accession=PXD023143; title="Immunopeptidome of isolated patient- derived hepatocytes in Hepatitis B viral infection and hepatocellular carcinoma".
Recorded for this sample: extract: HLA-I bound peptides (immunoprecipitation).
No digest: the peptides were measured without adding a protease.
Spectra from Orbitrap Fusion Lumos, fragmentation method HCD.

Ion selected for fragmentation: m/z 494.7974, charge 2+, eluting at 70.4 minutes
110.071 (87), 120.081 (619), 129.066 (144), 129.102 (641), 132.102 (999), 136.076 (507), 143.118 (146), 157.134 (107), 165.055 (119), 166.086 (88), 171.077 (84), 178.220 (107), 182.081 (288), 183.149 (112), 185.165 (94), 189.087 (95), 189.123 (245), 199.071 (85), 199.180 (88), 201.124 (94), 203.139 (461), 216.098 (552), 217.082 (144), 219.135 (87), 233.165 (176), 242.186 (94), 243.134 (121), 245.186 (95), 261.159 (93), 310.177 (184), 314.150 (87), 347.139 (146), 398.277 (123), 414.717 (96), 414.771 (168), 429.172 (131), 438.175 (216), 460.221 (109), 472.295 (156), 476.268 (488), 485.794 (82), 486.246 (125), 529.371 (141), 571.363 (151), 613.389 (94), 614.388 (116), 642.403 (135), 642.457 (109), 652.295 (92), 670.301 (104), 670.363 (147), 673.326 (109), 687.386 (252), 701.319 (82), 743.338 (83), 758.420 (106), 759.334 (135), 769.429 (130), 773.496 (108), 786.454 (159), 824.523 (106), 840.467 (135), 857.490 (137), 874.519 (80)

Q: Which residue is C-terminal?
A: It is leucine or isoleucine (L/I).

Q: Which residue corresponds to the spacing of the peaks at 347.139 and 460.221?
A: The match is leucine or isoleucine (L/I): gap 113.082, residue mass 113.084.

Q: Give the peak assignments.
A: y1 at 132.102; y2 at 203.139; y5 at 529.371; y6 at 642.457; y7 at 773.496; b2 at 216.098; b3 at 347.139; b4 at 460.221; b6 at 687.386; b7 at 786.454; b8 at 857.490; b2-NH3 at 199.071; b6-NH3 at 670.363; b7-NH3 at 769.429; b8-NH3 at 840.467; prec-H2O++ at 485.794; int(KVVA) at 398.277; int(MLKV) at 472.295

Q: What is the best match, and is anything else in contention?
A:
- TNMLKVVAL, probability 99%

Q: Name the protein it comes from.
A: Transcription termination factor 2 (TTF2, Q9UNY4), residues 1019 to 1027.

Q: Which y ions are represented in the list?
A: y1, y2, y5, y6 and y7.

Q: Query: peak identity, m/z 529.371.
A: At m/z 529.371: y5, corresponding to the last 5 residues (KVVAL), charge 1+.